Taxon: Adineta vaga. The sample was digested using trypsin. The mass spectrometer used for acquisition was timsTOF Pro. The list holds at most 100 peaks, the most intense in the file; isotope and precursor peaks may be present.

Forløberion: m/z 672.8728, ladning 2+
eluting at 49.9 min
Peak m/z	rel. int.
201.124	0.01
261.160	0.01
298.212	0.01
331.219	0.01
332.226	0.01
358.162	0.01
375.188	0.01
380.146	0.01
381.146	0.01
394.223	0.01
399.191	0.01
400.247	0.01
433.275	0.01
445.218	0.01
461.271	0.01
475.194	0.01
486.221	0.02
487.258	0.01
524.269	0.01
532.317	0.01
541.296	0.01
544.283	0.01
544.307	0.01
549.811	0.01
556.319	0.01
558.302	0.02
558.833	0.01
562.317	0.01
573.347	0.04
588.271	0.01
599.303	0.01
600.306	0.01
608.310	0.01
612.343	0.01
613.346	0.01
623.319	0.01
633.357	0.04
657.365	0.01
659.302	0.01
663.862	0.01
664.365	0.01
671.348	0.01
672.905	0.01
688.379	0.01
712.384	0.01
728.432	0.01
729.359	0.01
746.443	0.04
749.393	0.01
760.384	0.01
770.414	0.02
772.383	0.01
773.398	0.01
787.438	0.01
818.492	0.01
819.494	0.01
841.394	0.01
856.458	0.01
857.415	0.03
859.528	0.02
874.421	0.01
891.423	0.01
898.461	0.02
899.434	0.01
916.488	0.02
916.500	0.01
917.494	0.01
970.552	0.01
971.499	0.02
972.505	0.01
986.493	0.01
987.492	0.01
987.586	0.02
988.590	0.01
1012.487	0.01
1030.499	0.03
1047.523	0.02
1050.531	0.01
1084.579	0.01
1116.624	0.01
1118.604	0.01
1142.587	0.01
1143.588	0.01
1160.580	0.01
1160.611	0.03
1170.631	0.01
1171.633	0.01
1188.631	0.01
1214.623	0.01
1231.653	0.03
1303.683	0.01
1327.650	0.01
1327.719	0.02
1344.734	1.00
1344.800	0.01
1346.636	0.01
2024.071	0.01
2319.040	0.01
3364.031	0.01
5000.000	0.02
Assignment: DLEQIIAEGTKK 45% or DIEQIIAEGTKK 45%
Observed mass: 1343.731 Da
Annotation, taking the likeliest candidate: 201.124 [a(2)], 358.162 [b(3)], 433.275 [y(4)], 486.221 [b(4)], 544.307 [y(5)-H2O], 549.811 [y(10)-H2O++], 562.317 [y(5)], 599.303 [b(5)], 600.306 [b(5) 13C], 633.357 [y(6)], 663.862 [p-H2O++], 664.365 [p-NH3++], 712.384 [b(6)], 728.432 [y(7)-H2O], 746.443 [y(7)], 859.528 [y(8)], 970.552 [y(9)-NH3], 987.586 [y(9)], 988.590 [y(9) 13C], 1116.624 [y(10)], 1344.734 [p]